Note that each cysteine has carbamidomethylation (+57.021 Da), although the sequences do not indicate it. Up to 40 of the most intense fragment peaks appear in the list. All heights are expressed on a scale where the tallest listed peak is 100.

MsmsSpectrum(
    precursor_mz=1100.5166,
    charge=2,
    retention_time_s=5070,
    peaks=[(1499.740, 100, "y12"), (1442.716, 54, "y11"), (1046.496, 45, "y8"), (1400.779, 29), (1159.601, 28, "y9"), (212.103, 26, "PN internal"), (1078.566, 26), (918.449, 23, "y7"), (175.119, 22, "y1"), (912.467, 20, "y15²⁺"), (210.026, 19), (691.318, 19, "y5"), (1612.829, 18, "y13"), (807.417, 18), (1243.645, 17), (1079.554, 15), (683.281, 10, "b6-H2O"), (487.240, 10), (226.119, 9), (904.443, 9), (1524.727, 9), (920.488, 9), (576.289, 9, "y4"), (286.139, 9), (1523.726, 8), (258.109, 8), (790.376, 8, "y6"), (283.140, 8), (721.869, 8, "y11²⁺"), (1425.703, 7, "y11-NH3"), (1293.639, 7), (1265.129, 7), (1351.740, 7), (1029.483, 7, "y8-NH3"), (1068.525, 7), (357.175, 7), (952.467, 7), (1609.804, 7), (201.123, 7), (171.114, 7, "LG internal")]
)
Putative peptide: ECSPNLGPWIQQVN(deam)QSWR (prob. 95%)
Share of listed intensity explained: 61%; Protein match: Folate receptor beta (FOLR2, P14207); Precursor neutral mass: 2199.019 Da; Residues whose order the peaks leave open: E1-S3, P4-N5, P8-W9, Q15-W17

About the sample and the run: Organism(s): Homo sapiens. Recorded for this sample: material: lung tissue; clinical group: adjacent non-malignant lung tissue; method: nanoLC-MS/MS, Q Exactive Plus, data-dependent, label-free. The experiment used HCD for fragmentation.